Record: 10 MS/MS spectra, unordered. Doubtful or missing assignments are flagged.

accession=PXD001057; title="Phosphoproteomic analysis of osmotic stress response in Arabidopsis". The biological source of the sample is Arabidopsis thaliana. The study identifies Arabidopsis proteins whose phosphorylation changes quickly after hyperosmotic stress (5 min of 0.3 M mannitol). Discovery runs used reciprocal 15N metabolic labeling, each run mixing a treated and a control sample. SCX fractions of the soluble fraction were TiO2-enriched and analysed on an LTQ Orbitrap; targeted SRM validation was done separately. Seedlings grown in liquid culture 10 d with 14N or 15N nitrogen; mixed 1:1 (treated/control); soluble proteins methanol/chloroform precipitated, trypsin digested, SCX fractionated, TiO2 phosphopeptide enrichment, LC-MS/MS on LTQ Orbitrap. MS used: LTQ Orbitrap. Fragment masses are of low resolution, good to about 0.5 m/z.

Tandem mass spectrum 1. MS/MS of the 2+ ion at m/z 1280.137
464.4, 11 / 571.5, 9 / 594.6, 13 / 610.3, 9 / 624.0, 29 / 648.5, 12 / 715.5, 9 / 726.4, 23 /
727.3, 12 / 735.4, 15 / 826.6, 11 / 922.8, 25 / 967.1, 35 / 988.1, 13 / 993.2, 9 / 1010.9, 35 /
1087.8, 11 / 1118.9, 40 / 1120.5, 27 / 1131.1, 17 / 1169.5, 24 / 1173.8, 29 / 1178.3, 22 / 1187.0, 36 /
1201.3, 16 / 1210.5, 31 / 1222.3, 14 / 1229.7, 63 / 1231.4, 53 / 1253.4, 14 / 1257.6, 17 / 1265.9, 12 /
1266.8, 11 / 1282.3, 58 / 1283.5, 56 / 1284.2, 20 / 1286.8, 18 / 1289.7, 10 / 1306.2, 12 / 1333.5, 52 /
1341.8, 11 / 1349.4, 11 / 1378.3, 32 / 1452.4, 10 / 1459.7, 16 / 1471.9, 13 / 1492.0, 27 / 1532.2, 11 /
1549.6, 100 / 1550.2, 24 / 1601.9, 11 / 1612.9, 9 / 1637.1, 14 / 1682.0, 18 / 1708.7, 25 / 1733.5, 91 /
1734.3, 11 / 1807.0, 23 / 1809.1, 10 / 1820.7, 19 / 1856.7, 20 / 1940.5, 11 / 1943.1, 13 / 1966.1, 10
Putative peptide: not identified

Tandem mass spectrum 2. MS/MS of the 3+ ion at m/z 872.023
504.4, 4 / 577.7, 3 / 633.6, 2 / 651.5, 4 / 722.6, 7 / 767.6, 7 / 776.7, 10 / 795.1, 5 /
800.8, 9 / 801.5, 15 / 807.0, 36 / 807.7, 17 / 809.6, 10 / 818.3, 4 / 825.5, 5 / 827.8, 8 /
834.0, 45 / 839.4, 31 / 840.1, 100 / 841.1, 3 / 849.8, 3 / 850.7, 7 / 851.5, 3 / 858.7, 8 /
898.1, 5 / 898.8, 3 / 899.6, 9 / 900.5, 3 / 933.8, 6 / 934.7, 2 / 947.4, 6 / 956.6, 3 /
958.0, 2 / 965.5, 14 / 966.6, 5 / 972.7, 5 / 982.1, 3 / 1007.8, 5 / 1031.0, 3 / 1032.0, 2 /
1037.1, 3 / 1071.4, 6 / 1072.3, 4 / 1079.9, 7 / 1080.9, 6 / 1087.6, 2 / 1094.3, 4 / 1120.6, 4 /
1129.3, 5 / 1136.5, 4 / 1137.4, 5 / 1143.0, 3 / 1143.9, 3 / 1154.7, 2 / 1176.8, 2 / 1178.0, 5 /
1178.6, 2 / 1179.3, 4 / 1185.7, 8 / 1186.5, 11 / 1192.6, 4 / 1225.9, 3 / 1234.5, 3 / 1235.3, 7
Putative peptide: VNELSKDIGS[Phospho]ES[Phospho]TEDQAM[Oxidation]EDIK [0.60]; VNELS[Phospho]KDIGSES[Phospho]TEDQAM[Oxidation]EDIK [0.15]; VNELSKDIGS[Phospho]EST[Phospho]EDQAM[Oxidation]EDIK [0.10]; VNELSKDIGSES[Phospho]T[Phospho]EDQAM[Oxidation]EDIK [0.05]
Peak identities for the leading candidate:
504.4 y4
651.5 y5
722.6 y6
850.7 y7
965.5 y8
858.7 y14++
801.5 y20+++
899.6 b8
956.6 b9
825.5 b14++
1120.6 b19++
809.6 y14-H3PO4++
1154.7 b11-H3PO4
776.7 b14-H3PO4++
834.0 b15-H3PO4++
898.1 b16-H3PO4++
933.8 b17-H3PO4++
1129.3 b20-H3PO4++
1185.7 b21-H3PO4++
851.5 y7 isotope
900.5 b8 isotope
966.6 y8 isotope

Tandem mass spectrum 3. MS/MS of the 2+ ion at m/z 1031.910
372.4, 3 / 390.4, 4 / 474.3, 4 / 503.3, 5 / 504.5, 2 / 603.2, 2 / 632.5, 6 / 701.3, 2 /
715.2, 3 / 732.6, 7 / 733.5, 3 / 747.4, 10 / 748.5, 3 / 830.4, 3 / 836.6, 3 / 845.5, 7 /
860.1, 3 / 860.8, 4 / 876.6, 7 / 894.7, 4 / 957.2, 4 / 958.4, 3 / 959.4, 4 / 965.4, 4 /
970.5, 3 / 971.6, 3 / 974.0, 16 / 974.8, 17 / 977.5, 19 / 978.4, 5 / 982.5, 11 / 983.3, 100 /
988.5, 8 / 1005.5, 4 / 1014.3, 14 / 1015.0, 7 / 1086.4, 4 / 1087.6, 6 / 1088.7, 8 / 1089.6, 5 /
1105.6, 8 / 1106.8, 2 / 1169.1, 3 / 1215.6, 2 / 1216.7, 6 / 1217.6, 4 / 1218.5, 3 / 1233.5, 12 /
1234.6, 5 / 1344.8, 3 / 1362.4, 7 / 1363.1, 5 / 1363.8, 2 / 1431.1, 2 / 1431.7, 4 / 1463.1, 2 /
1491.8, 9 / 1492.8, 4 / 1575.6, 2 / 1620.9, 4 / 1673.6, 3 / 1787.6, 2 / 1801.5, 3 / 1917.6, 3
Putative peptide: FQS[Phospho]EEQ[Deamidated]QQTEDELQDK [0.95]
Intensity explained: 69%; Bonds covered: 13 of 15
Peak identities:
390.4 y3
503.3 y4
632.5 y5
747.4 y6
876.6 y7
977.5 y8
1105.6 y9
1233.5 y10
1491.8 y12
1620.9 y13
1787.6 y14
701.3 b5
830.4 b6
1086.4 b8
1431.7 b11
1673.6 b13
1801.5 b14
372.4 y3-H2O
959.4 y8-H2O
1087.6 y9-H2O
1088.7 y9-NH3
1215.6 y10-H2O
1216.7 y10-NH3
1344.8 y11-H2O
845.5 y14-H3PO4++
474.3 b4-H3PO4
603.2 b5-H3PO4
732.6 b6-H3PO4
988.5 b8-H3PO4
1575.6 b13-H3PO4
983.3 parent-H3PO4++
504.5 y4 isotope
733.5 b6-H3PO4 isotope
748.5 y6 isotope
978.4 y8 isotope
1106.8 y9 isotope
1217.6 y10-NH3 isotope
1234.6 y10 isotope
1492.8 y12 isotope

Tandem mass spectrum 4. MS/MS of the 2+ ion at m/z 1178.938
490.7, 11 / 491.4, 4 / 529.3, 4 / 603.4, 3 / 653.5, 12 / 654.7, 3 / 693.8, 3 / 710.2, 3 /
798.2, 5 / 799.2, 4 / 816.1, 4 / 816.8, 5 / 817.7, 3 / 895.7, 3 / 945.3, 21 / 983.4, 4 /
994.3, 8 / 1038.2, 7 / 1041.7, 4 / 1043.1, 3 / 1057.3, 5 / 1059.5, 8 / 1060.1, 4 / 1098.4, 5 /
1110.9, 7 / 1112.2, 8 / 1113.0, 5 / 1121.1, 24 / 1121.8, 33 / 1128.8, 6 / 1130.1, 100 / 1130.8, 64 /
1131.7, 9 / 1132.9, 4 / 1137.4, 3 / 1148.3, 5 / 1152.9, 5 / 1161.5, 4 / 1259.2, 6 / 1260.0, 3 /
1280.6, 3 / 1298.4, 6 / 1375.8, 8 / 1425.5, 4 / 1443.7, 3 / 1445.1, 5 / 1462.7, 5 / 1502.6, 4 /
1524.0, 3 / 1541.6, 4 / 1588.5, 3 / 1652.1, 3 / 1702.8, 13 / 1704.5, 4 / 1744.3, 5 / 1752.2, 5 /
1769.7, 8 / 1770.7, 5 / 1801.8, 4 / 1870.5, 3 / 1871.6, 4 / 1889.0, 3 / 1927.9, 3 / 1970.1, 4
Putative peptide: SPADGEGS[Phospho]DSDEANEYYTGGQK [0.65]; S[Phospho]PADGEGSDSDEANEYYTGGQK [0.20]; SPADGEGSDS[Phospho]DEANEYYTGGQK [0.10]
Protein: Plant UBX domain-containing protein 5 (PUX5, Q7Y175); Position in protein: 144-165
Peak identities for the leading candidate:
490.7 y5
653.5 y6
945.3 y8
1059.5 y9
983.4 b10
1098.4 b11
1298.4 b13
1541.6 b15
1704.5 b16
1702.8 y16-H3PO4
798.2 b9-H3PO4
1769.7 b17-H3PO4
1870.5 b18-H3PO4
1927.9 b19-H3PO4
529.3 a6
1130.1 parent-H3PO4++
1770.7 b17-H3PO4 isotope
1871.6 b18-H3PO4 isotope

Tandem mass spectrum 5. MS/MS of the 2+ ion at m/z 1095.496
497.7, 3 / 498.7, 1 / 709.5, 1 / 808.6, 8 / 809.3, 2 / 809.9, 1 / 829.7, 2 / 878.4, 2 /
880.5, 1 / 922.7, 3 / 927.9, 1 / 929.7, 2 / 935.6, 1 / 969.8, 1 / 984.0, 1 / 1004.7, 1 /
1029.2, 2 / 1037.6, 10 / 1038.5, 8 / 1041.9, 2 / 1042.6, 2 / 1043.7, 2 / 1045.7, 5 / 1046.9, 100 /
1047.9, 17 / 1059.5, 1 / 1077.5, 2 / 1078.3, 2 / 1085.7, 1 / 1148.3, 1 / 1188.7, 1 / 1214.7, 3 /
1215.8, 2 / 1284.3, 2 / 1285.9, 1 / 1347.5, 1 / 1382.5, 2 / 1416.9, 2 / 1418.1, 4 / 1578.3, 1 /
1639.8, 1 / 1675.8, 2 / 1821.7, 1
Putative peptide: unassigned

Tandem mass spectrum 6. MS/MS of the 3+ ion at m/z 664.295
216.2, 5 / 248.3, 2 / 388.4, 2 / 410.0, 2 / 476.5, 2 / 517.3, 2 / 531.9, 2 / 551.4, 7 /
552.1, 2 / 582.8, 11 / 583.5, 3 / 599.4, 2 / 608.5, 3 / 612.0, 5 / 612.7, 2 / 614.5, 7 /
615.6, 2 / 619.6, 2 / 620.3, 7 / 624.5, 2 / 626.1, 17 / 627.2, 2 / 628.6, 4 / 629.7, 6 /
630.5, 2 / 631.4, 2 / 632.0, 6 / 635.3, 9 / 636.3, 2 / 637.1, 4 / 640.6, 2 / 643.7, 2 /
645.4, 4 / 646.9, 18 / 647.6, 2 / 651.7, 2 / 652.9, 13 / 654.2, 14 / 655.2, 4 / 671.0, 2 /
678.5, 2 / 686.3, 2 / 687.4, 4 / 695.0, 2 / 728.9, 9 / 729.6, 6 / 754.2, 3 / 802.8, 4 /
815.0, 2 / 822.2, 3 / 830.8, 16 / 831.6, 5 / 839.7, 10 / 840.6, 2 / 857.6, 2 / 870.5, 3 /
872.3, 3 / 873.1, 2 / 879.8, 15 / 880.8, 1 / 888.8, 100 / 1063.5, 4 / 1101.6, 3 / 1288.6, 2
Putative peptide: SQN[Deamidated]GFTSS[Phospho]PADDVKVETK [0.75]; SQN[Deamidated]GFTS[Phospho]SPADDVKVETK [0.20]
Peak identities for the leading candidate:
248.3 y2
410.0 y7++
1101.6 y10
551.4 y10++
678.5 y12++
728.9 y13++
830.8 y15++
888.8 y16++
216.2 b2
839.7 y16-H3PO4++
626.1 y11-H2O++ or y11-NH3++
879.8 y16-H2O++ or y16-NH3++

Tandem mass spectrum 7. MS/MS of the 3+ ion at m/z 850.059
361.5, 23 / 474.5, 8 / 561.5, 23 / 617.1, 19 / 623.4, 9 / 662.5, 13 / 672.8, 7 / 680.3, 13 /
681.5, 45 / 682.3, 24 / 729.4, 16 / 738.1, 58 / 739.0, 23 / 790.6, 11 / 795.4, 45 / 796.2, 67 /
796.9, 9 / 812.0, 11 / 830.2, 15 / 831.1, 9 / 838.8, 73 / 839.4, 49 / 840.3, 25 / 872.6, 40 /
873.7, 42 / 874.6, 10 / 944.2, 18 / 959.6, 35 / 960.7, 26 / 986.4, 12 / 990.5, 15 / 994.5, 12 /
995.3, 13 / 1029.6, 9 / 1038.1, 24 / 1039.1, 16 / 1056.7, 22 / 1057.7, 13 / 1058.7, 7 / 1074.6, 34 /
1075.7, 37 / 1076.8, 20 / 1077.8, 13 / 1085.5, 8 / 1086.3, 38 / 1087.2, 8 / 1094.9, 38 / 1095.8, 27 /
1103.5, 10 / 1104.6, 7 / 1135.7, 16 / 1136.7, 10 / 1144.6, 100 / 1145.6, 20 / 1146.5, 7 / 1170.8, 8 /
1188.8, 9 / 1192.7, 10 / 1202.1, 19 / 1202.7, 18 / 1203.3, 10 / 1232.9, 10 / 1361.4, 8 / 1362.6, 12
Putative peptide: KGY[Phospho]TSDEELEELDSPLTSIVDK [0.45]; KGYTS[Phospho]DEELEELDSPLTSIVDK [0.35]; KGYT[Phospho]SDEELEELDSPLTSIVDK [0.15]
Peak identities for the leading candidate:
361.5 y3
474.5 y4
561.5 y5
662.5 y6
872.6 y8
959.6 y9
1074.6 y10
990.5 b8
1103.5 b9
617.1 b10++
1361.4 b11
681.5 b11++
738.1 b12++
795.4 b13++
838.8 b14++
944.2 b16++
994.5 b17++
1038.1 b18++
1094.9 b19++
1056.7 y10-H2O
1192.7 b21-H2O++
1085.5 b9-H2O or b19-H2O++
960.7 y9 isotope
1057.7 y10-H2O isotope
1104.6 b9 isotope

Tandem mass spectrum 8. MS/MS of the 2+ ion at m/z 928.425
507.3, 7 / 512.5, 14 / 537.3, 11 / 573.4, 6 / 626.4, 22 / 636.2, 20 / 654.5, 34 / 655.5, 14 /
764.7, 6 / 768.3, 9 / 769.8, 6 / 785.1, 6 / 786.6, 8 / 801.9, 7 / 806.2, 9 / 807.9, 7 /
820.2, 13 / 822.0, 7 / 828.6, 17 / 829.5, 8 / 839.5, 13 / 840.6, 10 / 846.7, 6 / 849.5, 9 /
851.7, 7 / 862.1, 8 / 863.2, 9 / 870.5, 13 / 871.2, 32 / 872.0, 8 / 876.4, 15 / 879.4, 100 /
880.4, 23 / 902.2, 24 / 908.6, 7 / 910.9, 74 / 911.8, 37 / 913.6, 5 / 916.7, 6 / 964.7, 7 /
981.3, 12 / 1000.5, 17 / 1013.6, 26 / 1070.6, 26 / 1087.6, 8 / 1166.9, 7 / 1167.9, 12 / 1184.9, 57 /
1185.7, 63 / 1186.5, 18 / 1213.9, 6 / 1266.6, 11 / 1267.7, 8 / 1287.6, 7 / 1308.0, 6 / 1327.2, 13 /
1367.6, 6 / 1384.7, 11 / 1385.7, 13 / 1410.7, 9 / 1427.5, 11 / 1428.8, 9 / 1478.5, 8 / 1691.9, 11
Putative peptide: TVAAETVNGSSNVNTPS[Phospho]K [0.60]; TVAAETVNGSSNVNT[Phospho]PSK [0.40]
Peak identities for the leading candidate:
512.5 y4
626.4 y5
839.5 y7
1013.6 y9
507.3 y9++
1070.6 y10
1384.7 y13
573.4 b6
786.6 b8
908.6 y8-H2O
1185.7 y12-H3PO4
1266.6 y12-NH3
1367.6 y13-NH3
654.5 b7-H2O
913.6 b10-NH3
1000.5 b11-NH3
1428.8 b15-NH3
1691.9 b17-H2O
828.6 y8-H3PO4 or y16++
879.4 parent-H3PO4++
655.5 b7-H2O isotope
1186.5 y12-H3PO4 isotope
1267.7 y12-NH3 isotope

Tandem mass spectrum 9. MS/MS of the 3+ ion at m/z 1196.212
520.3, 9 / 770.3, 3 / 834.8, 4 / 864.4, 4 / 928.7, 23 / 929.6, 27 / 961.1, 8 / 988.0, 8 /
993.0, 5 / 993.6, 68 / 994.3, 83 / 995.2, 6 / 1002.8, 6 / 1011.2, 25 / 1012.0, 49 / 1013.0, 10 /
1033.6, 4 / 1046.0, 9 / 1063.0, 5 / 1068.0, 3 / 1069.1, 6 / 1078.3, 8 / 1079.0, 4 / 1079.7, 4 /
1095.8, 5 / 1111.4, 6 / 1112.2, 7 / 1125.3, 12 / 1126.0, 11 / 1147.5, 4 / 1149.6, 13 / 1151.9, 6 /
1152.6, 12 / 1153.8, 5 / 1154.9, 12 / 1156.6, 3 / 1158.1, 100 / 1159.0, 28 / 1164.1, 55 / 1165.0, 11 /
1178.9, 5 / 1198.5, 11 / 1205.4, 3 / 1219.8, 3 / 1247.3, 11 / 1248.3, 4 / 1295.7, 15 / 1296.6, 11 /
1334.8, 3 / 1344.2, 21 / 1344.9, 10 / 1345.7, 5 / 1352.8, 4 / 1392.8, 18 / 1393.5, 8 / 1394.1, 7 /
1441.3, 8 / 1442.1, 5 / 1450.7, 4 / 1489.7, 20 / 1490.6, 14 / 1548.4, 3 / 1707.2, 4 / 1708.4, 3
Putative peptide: no reliable match

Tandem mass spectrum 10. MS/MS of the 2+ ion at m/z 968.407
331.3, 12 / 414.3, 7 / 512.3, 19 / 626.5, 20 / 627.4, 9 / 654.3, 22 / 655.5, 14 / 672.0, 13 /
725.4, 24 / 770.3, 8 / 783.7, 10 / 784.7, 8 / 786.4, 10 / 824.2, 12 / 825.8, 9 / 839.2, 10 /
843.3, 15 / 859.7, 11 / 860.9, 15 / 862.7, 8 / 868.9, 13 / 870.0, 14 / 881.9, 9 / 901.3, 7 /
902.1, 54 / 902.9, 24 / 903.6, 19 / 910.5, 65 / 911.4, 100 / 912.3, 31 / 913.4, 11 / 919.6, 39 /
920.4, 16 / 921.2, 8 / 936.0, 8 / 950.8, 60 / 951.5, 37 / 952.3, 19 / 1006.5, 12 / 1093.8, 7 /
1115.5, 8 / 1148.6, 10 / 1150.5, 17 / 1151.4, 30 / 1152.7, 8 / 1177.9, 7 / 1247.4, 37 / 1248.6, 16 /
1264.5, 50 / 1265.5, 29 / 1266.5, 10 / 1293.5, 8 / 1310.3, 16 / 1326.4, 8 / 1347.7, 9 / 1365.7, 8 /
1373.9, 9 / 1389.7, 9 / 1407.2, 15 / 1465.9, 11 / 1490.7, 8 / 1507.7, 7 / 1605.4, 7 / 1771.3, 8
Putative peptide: TVAAETVNGSS[Phospho]NVNT[Phospho]PSK [0.70]; TVAAETVNGS[Phospho]SNVNT[Phospho]PSK [0.15]; TVAAETVNGSS[Phospho]NVNTPS[Phospho]K [0.10]
Peak identities for the leading candidate:
331.3 y3
512.3 y4
626.5 y5
725.4 y6
1006.5 y8
1150.5 y10
1264.5 y11
786.4 b8
843.3 b9
414.3 y4-H3PO4
1247.4 y11-NH3
654.3 b7-H2O
1293.5 b13-NH3
1507.7 b15-H3PO4
919.6 parent-H3PO4++
1248.6 y11-NH3 isotope